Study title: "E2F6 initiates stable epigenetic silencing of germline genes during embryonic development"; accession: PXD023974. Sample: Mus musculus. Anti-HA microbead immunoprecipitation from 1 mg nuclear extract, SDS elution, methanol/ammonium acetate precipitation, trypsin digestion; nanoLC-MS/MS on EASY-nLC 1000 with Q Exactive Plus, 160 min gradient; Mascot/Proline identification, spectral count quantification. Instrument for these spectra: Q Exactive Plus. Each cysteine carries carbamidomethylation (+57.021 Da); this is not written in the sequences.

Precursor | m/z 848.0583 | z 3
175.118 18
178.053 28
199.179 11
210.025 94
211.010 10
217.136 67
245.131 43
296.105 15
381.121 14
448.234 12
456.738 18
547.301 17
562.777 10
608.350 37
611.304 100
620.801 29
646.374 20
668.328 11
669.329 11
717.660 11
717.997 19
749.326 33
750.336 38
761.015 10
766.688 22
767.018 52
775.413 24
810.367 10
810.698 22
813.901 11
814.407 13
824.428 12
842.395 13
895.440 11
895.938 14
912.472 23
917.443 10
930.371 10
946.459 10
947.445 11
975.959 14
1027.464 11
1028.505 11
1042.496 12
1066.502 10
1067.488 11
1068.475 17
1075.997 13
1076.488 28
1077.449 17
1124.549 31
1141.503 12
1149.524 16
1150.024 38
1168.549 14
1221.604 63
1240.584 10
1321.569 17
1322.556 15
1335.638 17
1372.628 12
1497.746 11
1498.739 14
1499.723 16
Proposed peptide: LMFSNCYKYNPPDHEVVAMAR
Certainty: near certain
Chemical formula: C112H168N30O32S3 | Theoretical neutral mass: 2541.1603 Da | Precursor mass error: -2.8 ppm | Stretches of unproven order: S4-C6, K8-Y9, P12-D13, A18-A20
Fragment matches: y1 (175.118), a2 (217.136), b2 (245.131), y4 (448.234), y8²⁺ (456.738), y5 (547.301), y10²⁺ (562.777), y11²⁺ (611.304), y6 (646.374), y12²⁺ (668.328), y18³⁺ (717.660), y18³⁺+i (717.997), b12-H2O²⁺ (749.326), y19³⁺ (766.688), y19³⁺+i (767.018), y7 (775.413), y20³⁺ (810.367), y20³⁺+i (810.698), y14²⁺ (813.901), y14²⁺+i (814.407), parent-NH3³⁺ (842.395), y15²⁺ (895.440), y15²⁺+i (895.938), y8 (912.472), y18-NH3²⁺ (1067.488), y18²⁺ (1075.997), y18²⁺+i (1076.488), y10 (1124.549), y19²⁺ (1149.524), y19²⁺+i (1150.024), y11 (1221.604), b10 (1321.569), b10+i (1322.556), y12 (1335.638)